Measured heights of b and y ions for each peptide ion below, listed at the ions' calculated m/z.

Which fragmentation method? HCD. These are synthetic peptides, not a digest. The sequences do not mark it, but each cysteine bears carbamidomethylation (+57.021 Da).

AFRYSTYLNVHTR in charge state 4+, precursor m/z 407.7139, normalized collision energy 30
175.119 [33] = y1
188.111 [3] = b3++
207.116 [22] = y3++
219.113 [6] = b2
256.651 [9] = y4++
276.167 [40] = y2
313.672 [17] = y5++
370.214 [30] = y6++
375.214 [21] = b3
413.226 [68] = y3
451.746 [12] = y7++
470.581 [5] = y11+++
502.270 [5] = y8++
512.294 [41] = y4
519.604 [9] = y12+++
538.277 [9] = b4
608.311 [3] = b10++
625.309 [12] = b5
626.337 [100] = y5
726.357 [8] = b6
727.365 [4] = b12++
739.421 [40] = y6
902.484 [6] = y7
1116.547 [2] = b9

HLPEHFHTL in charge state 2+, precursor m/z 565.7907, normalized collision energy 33
132.102 [3] = y1
251.150 [100] = b2
370.208 [14] = y3
500.243 [5] = b8++
517.277 [5] = y4
614.305 [6] = b5
654.336 [9] = y5
761.373 [9] = b6
880.431 [61] = y7
993.515 [7] = y8

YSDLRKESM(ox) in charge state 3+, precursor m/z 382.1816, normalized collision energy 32
166.053 [53] = y1
251.103 [3] = b2
253.085 [29] = y2
333.666 [3] = y5++
382.208 [3] = b6++
390.208 [100] = y6++
447.721 [14] = y7++
491.237 [68] = y8++
510.223 [6] = y4
666.324 [6] = y5
779.408 [4] = y6
894.435 [1] = y7

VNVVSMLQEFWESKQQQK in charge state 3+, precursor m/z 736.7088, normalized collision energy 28
147.113 [24] = y1
214.119 [63] = b2
313.187 [38] = b3
789.899 [26] = y12++
855.419 [24] = y13++
898.935 [100] = y14++
948.470 [90] = y15++
998.004 [43] = y16++
1055.025 [16] = y17++
1061.537 [29] = y8
1208.606 [14] = y9
1337.648 [14] = y10

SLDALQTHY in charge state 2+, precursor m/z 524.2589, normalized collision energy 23
182.081 [2] = y1
201.123 [34] = b2
316.150 [17] = b3
319.140 [4] = y2
331.169 [1] = y5++
366.687 [1] = y6++
387.187 [10] = b4
420.188 [7] = y3
424.201 [3] = y7++
433.722 [1] = b8++
480.743 [4] = y8++
500.271 [5] = b5
548.246 [15] = y4
628.330 [1] = b6
661.330 [19] = y5
729.378 [1] = b7
732.367 [19] = y6
847.394 [100] = y7
866.437 [1] = b8
960.479 [1] = y8

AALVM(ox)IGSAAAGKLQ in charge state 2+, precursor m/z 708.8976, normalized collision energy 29
143.081 [9] = b2
147.076 [19] = y1
256.166 [100] = b3
260.160 [13] = y2
355.234 [31] = b4
388.255 [8] = y3
445.277 [29] = y4
502.269 [46] = b5
516.314 [23] = y5
531.784 [7] = y11++
579.321 [6] = b13++
581.318 [9] = y12++
587.351 [27] = y6
615.353 [21] = b6
635.863 [6] = b14++
637.860 [3] = y13++
658.388 [13] = y7
672.375 [6] = b7
673.379 [1] = y14++
745.420 [14] = y8
759.407 [5] = b8
802.442 [73] = y9
830.444 [7] = b9
901.481 [8] = b10
915.526 [36] = y10
972.518 [6] = b11
1029.540 [5] = b12
1062.561 [50] = y11
1157.635 [3] = b13
1161.630 [14] = y12
1270.719 [6] = b14
1274.714 [3] = y13

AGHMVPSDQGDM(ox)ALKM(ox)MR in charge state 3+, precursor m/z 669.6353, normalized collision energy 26
175.119 [6] = y1
266.125 [27] = b3
397.165 [24] = b4
496.234 [49] = b5
548.230 [3] = b11++
581.290 [5] = y4
606.780 [14] = y10++
621.748 [4] = b12++
664.294 [31] = y11++
756.336 [100] = y13++
805.870 [37] = y14++
871.391 [34] = y15++
1095.452 [4] = b11

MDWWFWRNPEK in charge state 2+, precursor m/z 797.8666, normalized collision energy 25
147.113 [12] = y1
373.208 [17] = y3
433.154 [18] = b3
487.251 [5] = y4
581.793 [10] = y8++
611.766 [3] = b8++
619.233 [7] = b4
643.352 [12] = y5
674.833 [100] = y9++
732.346 [8] = y10++
766.302 [3] = b5
829.432 [18] = y6
976.500 [29] = y7
1108.482 [6] = b7
1162.579 [11] = y8
1222.525 [18] = b8
1348.659 [3] = y9
1448.620 [11] = b10

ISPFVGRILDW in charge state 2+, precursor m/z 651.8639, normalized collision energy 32
201.123 [15] = b2
205.097 [20] = y1
298.176 [1] = b3
320.124 [25] = y2
379.221 [1] = b7++
429.745 [1] = y7++
433.208 [2] = y3
435.763 [1] = b8++
445.245 [2] = b4
503.279 [2] = y8++
544.313 [1] = b5
546.292 [1] = y4
551.806 [100] = y9++
595.322 [6] = y10++
702.393 [4] = y5
757.436 [4] = b7
759.415 [65] = y6
858.483 [90] = y7
870.520 [6] = b8
983.604 [6] = b9
1005.552 [54] = y8
1098.631 [8] = b10
1102.604 [41] = y9
1189.636 [9] = y10

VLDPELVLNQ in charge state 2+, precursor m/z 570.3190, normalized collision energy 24
147.076 [54] = y1
213.160 [24] = b2
261.119 [67] = y2
328.187 [28] = b3
374.203 [57] = y3
473.272 [28] = y4
554.282 [31] = b5
586.356 [3] = y5
667.366 [77] = b6
766.435 [100] = b7
812.451 [23] = y7
879.519 [34] = b8
927.478 [10] = y8
993.562 [14] = b9

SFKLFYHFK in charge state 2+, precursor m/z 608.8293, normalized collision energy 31
147.113 [14] = y1
235.108 [11] = b2
294.181 [30] = y2
363.203 [10] = b3
431.240 [30] = y3
462.242 [13] = b7++
476.287 [31] = b4
491.779 [49] = y7++
535.777 [2] = b8++
565.313 [11] = y8++
594.303 [26] = y4
623.355 [9] = b5
741.372 [69] = y5
786.419 [9] = b6
854.456 [100] = y6
923.477 [16] = b7
982.551 [45] = y7
1070.546 [6] = b8

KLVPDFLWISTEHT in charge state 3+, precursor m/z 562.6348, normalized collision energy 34
120.066 [1] = y1
242.186 [2] = b2
257.124 [65] = y2
287.627 [1] = y5++
341.255 [28] = b3
344.169 [2] = y6++
350.705 [1] = b6++
386.167 [15] = y3
438.307 [1] = b4
487.215 [20] = y4
500.287 [2] = b8++
553.334 [27] = b5
574.247 [100] = y5
687.331 [49] = y6
700.403 [61] = b6
813.487 [65] = b7
873.410 [25] = y7
986.494 [2] = y8
999.566 [21] = b8